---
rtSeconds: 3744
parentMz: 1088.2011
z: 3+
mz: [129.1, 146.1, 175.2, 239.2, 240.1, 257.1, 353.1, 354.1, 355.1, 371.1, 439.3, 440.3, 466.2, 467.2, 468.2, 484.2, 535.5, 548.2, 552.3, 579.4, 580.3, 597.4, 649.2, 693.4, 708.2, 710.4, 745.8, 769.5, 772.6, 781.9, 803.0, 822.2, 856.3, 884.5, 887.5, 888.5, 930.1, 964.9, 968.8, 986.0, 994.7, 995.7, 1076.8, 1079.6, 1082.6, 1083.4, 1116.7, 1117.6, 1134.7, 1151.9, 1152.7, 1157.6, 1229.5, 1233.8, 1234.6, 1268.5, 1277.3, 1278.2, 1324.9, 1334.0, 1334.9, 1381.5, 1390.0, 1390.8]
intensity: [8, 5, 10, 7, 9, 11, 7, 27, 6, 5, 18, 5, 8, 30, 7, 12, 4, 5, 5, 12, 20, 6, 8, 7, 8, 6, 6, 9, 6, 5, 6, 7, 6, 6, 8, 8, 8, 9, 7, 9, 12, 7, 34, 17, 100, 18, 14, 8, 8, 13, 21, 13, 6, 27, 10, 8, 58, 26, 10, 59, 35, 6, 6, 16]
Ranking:
- QQNLILSYAEDETDVEGTVNGVTHTSTGKR [99%]
Intensity explained: 64%
Bond coverage: 18 of 29
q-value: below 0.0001
Protein's organism: Mus musculus
Measured neutral mass: 3261.581 Da
Labelled peaks: y1 = 175.2, y5 = 548.2, y6 = 649.2, y8 = 887.5, y11 = 1157.6, y14^2+ = 708.2, y15^2+ = 772.6, y16^2+ = 822.2, y18^2+ = 930.1, y19^2+ = 994.7, y21^2+ = 1116.7, y22^2+ = 1151.9, y23^2+ = 1233.8, y24^2+ = 1277.3, y25^2+ = 1334.0, y26^2+ = 1390.0, y27^3+ = 964.9, b2 = 257.1, b3 = 371.1, b4 = 484.2, b5 = 597.4, b6 = 710.4, b2-H2O = 239.2, b2-NH3 = 240.1, b3-H2O = 353.1, b3-NH3 = 354.1, b4-H2O = 466.2, b4-NH3 = 467.2, b5-NH3 = 580.3, b6-NH3 = 693.4, b5-H2O or y11^2+ = 579.4, a7 or y7-NH3 = 769.5, y19-NH3^2+ or y19-H2O^2+ = 986.0, precursor-H2O^3+ = 1082.6, b3-NH3 iso1 = 355.1, b4-NH3 iso1 = 468.2

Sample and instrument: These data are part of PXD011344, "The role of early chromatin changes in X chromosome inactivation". In terms of species, the sample is from Mus musculus. The study examines the order of chromatin and transcription changes during X chromosome loss of activity, induced by doxycycline-driven Xist expression in female mouse embryonic stem cells. To find HDAC3 interaction partners, anti-FLAG immunoprecipitations from endogenously 3xFLAG-tagged HDAC3 cells were compared with untagged parental cells by label-free mass spectrometry, in five replicates each. The sample: strain: TX1072 female embryonic stem cell line or derived clone; material: embryonic stem cell nuclear extract; extract: anti-FLAG immunoprecipitation, on-bead digest. Digest: trypsin. MS instrument: Orbitrap Fusion | fragmentation: HCD. Fragment tolerance: 0.5 m/z.